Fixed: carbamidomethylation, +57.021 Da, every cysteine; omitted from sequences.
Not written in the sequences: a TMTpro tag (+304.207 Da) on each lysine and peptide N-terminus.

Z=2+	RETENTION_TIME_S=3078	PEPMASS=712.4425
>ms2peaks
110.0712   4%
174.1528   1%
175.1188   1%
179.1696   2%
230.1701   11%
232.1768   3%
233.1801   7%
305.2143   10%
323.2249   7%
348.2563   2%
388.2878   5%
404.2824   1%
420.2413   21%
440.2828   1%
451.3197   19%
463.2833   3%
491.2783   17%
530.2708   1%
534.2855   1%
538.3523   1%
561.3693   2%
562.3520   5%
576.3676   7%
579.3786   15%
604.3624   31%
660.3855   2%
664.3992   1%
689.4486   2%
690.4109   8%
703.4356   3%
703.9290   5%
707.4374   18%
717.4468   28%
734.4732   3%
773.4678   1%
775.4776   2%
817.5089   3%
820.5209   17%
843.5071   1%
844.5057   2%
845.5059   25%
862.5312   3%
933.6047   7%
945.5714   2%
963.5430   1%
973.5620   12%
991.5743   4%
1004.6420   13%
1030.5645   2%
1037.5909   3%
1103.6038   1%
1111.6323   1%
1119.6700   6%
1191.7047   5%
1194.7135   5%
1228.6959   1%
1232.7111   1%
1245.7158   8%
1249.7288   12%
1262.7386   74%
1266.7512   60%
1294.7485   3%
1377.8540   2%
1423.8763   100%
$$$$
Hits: {"DALLQQK": "very high, 99%"}
Modifications: only the fixed ones; Chemical formula: C51[13C]14H112N12[15N]4O18; Calculated monoisotopic mass: 1422.8692 Da; Backbone bonds with an ion: 6 of 6; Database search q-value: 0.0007; From protein: Pyruvate dehydrogenase phosphatase regulatory subunit, mitochondrial (Pdpr, A0A8I5ZQQ3); Location: 802-808; Residues the ladder does not order: none
Fragment annotation:
- intact tag, 305.2143
- b1, 420.2413
- y1, 451.3197
- a2, 463.2833
- b2, 491.2783
- y2-18, 561.3693
- y2-17, 562.3520
- a3, 576.3676
- y2, 579.3786
- b3, 604.3624
- a4, 689.4486
- y3-17, 690.4109
- prec-18^2+, 703.4356
- prec-17^2+, 703.9290
- y3, 707.4374
- b4, 717.4468
- a5, 817.5089
- y4, 820.5209
- b5, 845.5059
- y5, 933.6047
- a6, 945.5714
- b6, 973.5620
- y6, 1004.6420
- prec, 1423.8763

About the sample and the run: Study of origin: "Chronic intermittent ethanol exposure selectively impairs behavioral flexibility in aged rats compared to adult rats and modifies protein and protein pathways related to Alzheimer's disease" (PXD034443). The sample analysed here came from Rattus norvegicus. Sample details: material: hippocampus; time: aged (70 weeks old at start); tmt mix: ethanol gavage and water gavage rats; fraction: 6. The digestion used trypsin. The instrument in this experiment was Q Exactive HF.